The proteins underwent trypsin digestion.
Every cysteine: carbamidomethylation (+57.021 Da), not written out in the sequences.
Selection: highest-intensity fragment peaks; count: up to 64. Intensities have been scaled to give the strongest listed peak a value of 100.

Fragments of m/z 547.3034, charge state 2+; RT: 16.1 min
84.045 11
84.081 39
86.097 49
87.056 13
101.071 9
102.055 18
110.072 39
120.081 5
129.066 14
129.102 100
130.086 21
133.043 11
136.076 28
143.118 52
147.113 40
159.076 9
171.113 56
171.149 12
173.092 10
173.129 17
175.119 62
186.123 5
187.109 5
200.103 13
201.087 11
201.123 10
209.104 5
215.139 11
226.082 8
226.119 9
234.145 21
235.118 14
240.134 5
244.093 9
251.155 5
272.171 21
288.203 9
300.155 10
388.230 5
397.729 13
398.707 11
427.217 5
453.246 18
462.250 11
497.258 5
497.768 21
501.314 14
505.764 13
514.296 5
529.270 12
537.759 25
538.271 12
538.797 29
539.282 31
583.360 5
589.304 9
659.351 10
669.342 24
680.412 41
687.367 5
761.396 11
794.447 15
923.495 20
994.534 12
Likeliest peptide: VAENPHLVSK
Est. probability: 0.99
Lower-ranked matches: n/a
Calculated monoisotopic mass: 1092.5928 Da
Backbone bonds with an ion: 8 of 9
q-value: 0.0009
Protein match: Carboxypeptidase A1 (CPA1, P15085)
Protein positions: 136-145
Neutral mass: 1092.592 Da
Termini: one end was not made by the enzyme
Order not shown by the fragments: H6-L7
Peaks accounted for: [(129.102, "y1-H2O"), (171.113, "b2"), (143.118, "a2"), (86.097, "imm L/I"), (680.412, "y6"), (147.113, "y1"), (110.072, "imm H"), (84.081, "imm K-NH3"), (538.797, "precursor-NH3^2"), (497.768, "y9^2"), (234.145, "y2"), (130.086, "y1-NH3"), (923.495, "y8"), (453.246, "y8-H2O^2"), (102.055, "imm E"), (794.447, "y7"), (235.118, "PH internal"), (87.056, "imm N"), (397.729, "y7^2"), (994.534, "y9"), (201.087, "AE internal"), (761.396, "b7"), (462.250, "y8^2"), (84.045, "imm E-H2O"), (300.155, "b3"), (173.092, "AE-CO internal"), (244.093, "EN internal"), (226.082, "EN-H2O internal"), (187.109, "VS internal"), (583.360, "y5")]